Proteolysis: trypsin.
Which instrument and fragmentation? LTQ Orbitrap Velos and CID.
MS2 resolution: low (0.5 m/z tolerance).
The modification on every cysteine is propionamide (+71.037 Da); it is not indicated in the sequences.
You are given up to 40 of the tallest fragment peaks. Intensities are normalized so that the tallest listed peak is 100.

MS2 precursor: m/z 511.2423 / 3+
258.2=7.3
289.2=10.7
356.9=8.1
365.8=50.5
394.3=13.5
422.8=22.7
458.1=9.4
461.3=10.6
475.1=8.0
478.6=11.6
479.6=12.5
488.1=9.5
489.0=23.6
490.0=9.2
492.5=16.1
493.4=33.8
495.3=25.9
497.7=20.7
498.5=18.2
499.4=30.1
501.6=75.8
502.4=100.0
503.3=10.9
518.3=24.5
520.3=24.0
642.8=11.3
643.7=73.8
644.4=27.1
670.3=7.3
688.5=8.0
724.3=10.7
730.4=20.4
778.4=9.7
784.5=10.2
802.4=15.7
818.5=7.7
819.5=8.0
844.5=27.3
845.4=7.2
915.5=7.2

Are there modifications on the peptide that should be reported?
No, nothing to report.

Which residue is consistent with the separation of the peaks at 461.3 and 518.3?
The gap amounts to 57.0; the matching residue is glycine (G) at residue mass 57.0.

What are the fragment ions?
258.2 [b2] | 289.2 [y3] | 356.9 [y8-18^2] | 365.8 [y8^2] | 394.3 [y9^2] | 422.8 [y10^2] | 458.1 [y11^2] | 461.3 [y5] | 502.4 [b4-18] | 518.3 [y6] | 520.3 [b4] | 688.5 [b6] | 730.4 [y8] | 784.5 [b8-18] | 802.4 [b8] | 844.5 [y10] | 845.4 [y10 isotope] | 915.5 [y11]

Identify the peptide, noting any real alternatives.
EKYVPAGGPDGGDGGR (confident)

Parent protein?
GTPase Obg (obg, Q18B27), residues 25 to 40.